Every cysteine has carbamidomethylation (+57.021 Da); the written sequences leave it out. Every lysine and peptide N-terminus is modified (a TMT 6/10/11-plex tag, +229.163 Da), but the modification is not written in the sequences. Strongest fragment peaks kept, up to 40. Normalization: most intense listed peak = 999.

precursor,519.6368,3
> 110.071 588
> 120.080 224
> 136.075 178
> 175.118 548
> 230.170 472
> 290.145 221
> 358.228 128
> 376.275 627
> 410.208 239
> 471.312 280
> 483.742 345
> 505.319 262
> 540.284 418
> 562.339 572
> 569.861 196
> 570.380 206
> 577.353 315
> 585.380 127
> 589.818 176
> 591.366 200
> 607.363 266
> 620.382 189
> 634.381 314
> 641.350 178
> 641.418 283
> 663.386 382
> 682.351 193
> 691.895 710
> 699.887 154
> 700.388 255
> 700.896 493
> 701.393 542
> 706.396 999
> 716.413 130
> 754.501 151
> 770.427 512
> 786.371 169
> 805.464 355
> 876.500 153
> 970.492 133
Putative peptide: QLVALLRDEDR
Confidence in the match: 0.99
Modifications: only the fixed ones
Share of listed intensity explained: 30%
Cleavages seen: 8 of 10
Protein: ENTH domain-containing protein (EPN1, A0ABI7ZUU4)
Position in protein: 200-210
Organism: Felis catus
Explained peaks: y1 at 175.118, y2 at 290.145, b1 at 358.228, b2 at 471.312, b3 at 570.380, b4 at 641.418, b5 at 754.501, b8²⁺ at 569.861, b9²⁺ at 634.381, b10²⁺ at 691.895, y6-NH3 at 786.371, y8-NH3 at 970.492, cleaved tag at 230.170

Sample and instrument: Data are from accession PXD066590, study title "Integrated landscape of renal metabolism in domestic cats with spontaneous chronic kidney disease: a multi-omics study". The material is from Felis catus. Recorded for this sample: material: kidney cortex. The protease here was trypsin. The measurements were made on Orbitrap Fusion Lumos.